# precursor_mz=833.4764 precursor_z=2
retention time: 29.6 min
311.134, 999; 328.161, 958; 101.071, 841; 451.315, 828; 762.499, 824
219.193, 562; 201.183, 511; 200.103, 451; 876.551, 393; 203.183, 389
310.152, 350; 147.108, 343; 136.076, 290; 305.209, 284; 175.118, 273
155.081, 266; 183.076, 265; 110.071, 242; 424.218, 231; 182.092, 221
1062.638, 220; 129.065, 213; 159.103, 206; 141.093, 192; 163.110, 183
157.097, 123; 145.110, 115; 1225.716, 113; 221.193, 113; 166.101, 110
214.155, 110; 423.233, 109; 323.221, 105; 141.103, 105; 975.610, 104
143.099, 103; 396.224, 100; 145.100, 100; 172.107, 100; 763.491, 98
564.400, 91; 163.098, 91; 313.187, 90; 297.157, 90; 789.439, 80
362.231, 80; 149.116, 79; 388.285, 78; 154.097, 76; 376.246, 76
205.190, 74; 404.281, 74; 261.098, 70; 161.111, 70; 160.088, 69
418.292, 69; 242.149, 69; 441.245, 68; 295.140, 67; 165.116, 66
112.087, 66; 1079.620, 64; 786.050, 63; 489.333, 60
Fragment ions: 451.32: y1 +K[+304.2054] | 564.40: y2 +L | 762.50: y4 +PT | 876.55: y5 +N | 975.61: y6 +V | 1062.64: y7 +S | 1225.72: y8 +Y | 200.10: b2 +QA | 328.16: b3 +Q | 441.25: b4 +I | 182.09: b2-H2O | 183.08: b2-NH3 | 310.15: b3-H2O | 311.13: b3-NH3 | 423.23: b4-H2O | 424.22: b4-NH3 | 101.07: a1 | 172.11: a2 | 214.16: int. QI-CO | 242.15: int. QI | 313.19: int. AQI | 136.08: imm Y
Best hit: QAQIYSVNPTLK[+304.2054]
Probability correct: 0.99
Runners-up: none
Modifications: an iTRAQ 8-plex tag on K12
Elemental formula: C68[13C]7H124N19[15N]O22
Mass error: -1.3 ppm
Explained intensity: 55%
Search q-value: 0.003
Protein match: hydroxymethylbilane synthase (PCOR1329_LOCUS19190, A0ABN9RB04)
Measured neutral mass: 1664.938 Da
Residues whose order the peaks leave open: Q1-A2, P9-T10

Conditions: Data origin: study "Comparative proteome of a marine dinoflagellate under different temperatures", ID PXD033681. The sample was prepared from Prorocentrum donghaiense. Conditions of this sample: material: cells; medium: K medium in filtered seawater (30 psu); itraq mix: 19, 22, 25 and 28 °C, two biological replicates each. enzyme=trypsin. The spectra come from Q Exactive, and fragmentation was by HCD.